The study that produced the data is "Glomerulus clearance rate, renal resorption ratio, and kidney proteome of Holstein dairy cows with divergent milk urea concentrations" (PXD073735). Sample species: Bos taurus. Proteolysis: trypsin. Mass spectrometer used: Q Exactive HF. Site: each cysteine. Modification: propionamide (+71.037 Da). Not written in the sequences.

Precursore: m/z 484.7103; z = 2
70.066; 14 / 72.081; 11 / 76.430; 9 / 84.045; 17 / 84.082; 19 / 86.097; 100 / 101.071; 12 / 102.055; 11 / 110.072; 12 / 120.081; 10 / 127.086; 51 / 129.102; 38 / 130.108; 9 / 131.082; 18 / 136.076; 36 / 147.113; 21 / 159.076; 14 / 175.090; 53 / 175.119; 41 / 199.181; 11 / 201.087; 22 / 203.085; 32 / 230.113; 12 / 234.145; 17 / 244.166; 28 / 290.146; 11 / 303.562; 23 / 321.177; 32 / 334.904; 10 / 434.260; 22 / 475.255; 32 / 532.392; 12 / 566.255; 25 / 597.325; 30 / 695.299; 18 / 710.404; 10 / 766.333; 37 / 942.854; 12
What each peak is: 84.05 (E-H2O immonium), 102.06 (E immonium), 120.08 (F immonium), 175.09 (a2), 175.12 (y1), 203.09 (b2), 290.15 (y2), 566.26 (y4), 695.30 (y5), 766.33 (y6)
Suggested sequence: AMAEFEDR [99%]
Modifications: none; Formula: C40H61N11O15S; Intensity explained: 29%; Bond coverage: 5 of 7; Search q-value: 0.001; Protein match: Myoferlin (MYOF, F1N3I4); Position in protein: 1040-1047; Order not shown by the fragments: A1-M2, F5-E6